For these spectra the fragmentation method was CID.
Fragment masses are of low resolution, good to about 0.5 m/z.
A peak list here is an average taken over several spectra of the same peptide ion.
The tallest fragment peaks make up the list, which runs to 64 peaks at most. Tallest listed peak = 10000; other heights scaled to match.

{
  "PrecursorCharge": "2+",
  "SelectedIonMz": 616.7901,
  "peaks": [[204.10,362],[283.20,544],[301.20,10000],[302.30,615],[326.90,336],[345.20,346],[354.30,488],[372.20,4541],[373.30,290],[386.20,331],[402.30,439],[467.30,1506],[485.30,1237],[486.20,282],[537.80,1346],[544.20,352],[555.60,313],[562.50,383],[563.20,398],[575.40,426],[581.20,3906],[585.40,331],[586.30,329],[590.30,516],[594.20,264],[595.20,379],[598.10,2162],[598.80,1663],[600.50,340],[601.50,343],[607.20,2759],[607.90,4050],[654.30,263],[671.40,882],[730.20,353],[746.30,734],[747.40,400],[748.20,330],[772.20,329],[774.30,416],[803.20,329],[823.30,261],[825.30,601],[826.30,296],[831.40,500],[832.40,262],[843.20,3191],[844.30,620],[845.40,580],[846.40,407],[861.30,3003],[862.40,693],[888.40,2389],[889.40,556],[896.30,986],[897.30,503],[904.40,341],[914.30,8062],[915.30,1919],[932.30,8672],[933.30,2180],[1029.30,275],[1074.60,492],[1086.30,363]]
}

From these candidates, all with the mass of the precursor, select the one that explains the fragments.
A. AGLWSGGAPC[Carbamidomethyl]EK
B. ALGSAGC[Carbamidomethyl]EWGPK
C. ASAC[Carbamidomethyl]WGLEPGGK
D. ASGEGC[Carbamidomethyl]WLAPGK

Candidate D. For the b and y ions, the match counts are 2 for A, 6 for B, 9 for C and 18 for D.

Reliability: almost certain
Assignments: 204.10 y2+; 283.20 y3-H2O+; 301.20 y3+; 345.20 b4+; 372.20 y4+; 373.30 y4+ isotope; 467.30 y5-H2O+; 485.30 y5+; 486.20 y5+ isotope; 537.80 y10++; 544.20 b6-H2O+; 581.20 y11++; 607.90 parent-H2O++; 654.30 y6-NH3+; 671.40 y6+; 730.20 b7-H2O+; 831.40 y7+; 832.40 y7+ isotope; 861.30 b8+; 862.40 b8+ isotope; 888.40 y8+; 889.40 y8+ isotope; 904.40 a9+; 914.30 b9-H2O+; 915.30 b9-H2O+ isotope; 932.30 b9+; 933.30 b9+ isotope; 1074.60 y10+